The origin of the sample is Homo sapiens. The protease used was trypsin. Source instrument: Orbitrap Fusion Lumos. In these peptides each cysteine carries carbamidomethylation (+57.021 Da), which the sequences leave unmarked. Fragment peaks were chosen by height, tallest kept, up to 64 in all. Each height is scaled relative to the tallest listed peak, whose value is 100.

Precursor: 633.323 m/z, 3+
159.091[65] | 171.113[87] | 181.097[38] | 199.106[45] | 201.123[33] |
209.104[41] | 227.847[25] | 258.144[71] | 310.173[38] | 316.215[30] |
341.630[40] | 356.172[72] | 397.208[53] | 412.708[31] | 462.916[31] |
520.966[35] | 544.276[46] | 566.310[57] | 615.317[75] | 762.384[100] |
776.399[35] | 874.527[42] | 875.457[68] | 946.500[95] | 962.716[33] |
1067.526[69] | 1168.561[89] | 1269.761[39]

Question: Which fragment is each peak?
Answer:
310.173	y2 +YK
397.208	y3 +S
199.106	y3++
544.276	y4 +F
615.317	y5 +A
762.384	y6 +F
875.457	y7 +L
946.500	y8 +A
209.104	b2 +HA
356.172	b3 +F
566.310	b5 +PL
412.708	b8++ +SNG
201.123	int LS

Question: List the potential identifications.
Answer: HAFPLSNGQALFAFSYK [99%]

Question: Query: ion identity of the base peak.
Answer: The peak at m/z 762.384 is y6: the last 6 residues (FAFSYK), charge 1+.